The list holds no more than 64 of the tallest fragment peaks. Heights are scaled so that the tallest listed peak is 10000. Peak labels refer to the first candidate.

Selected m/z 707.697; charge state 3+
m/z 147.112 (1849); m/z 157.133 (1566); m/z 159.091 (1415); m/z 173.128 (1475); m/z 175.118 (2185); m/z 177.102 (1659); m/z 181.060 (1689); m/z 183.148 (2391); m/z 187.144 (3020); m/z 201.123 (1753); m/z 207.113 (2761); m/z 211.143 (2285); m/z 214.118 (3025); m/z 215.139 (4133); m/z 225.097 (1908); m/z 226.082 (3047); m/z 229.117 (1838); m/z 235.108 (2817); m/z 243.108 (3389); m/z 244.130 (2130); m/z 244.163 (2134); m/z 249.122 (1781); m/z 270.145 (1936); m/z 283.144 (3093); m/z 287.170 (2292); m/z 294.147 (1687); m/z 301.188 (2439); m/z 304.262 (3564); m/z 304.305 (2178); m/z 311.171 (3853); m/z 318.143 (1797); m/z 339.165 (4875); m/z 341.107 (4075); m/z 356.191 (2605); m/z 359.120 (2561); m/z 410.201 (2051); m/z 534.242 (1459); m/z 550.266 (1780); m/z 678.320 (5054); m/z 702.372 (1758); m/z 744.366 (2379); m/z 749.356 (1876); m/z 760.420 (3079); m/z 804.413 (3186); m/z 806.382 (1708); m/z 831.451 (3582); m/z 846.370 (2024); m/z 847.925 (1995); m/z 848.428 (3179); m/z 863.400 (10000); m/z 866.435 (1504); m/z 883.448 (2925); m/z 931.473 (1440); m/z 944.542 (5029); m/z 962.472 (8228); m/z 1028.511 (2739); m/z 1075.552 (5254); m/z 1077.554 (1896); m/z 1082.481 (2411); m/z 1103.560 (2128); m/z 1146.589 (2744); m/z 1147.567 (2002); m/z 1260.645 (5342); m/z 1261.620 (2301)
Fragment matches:
y8 863.40
y9 962.47
y12 1260.65
y10 1075.55
y6 678.32
b3-NH3 339.17
b2 243.11
y15++ 804.41
y16++ M+1 848.43
b2-NH3 226.08
int VN 214.12
y17++ 883.45
y11 1146.59
b10-H2O 1028.51
b3 356.19
b7-H2O 744.37
y2-H2O 244.13
b4-NH3 410.20
y8-NH3 846.37
y16++ 847.93
b2-H2O 225.10
y7 749.36
y1 147.11
int TF 249.12
y4 550.27
y18-NH3++ 931.47
Proposed sequence: QNLASTFVNALVNAGAC(+57.02)KDK
Match probability: 99%
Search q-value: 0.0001; Source protein: Proteasome 26S regulatory subunit (TGGT1_313410, S7W860); Neutral mass: 2120.069 Da; Order not fixed by the main ion series: Q1-N2, T6-V8, G15-A16, C17-D19

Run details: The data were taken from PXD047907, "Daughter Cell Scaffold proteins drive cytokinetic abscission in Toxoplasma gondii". This one is from Toxoplasma gondii GT1. Sample conditions: material: tachyzoites. Protease: trypsin. The experiment used Q Exactive as its mass spectrometer.